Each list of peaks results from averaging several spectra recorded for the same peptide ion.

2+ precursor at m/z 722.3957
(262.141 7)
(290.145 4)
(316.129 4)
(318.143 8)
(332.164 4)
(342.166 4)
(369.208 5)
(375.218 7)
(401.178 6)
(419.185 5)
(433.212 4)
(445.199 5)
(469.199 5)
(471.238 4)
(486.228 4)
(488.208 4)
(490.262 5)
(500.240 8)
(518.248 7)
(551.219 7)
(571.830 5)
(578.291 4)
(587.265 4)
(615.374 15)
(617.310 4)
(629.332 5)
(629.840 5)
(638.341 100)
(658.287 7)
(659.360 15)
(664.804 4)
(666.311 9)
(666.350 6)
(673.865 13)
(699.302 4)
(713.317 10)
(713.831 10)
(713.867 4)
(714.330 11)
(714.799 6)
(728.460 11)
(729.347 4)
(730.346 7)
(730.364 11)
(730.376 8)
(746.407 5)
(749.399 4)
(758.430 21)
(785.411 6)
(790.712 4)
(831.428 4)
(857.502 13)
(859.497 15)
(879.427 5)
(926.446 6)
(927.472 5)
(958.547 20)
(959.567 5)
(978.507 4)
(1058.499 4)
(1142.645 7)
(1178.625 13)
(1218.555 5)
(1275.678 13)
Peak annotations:
262.141,y2+
318.143,internal PGY
375.218,y3+
419.185,internal PGYT
486.228,b5+
518.248,internal PGYTV
587.265,b6+
629.332,y12-H2O++
629.840,y12-NH3++
638.341,y12++
659.360,y6+
673.865,y13++
713.867,parent-NH3++
758.430,y7+
785.411,b8+
857.502,y8+
958.547,y9+
959.567,y9+ 13C
1178.625,y11+
1275.678,y12+
Top candidate: PAPGYTVVNAVIDK
ID confidence: 99%
Mods: none; Molecular formula: C66H106N16O20; Calculated mass: 1442.7769 Da; Matched intensity: 50%; Backbone bonds with an ion: 9 of 13

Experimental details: Sample: Zea mays. The peptide ions were fragmented by CID.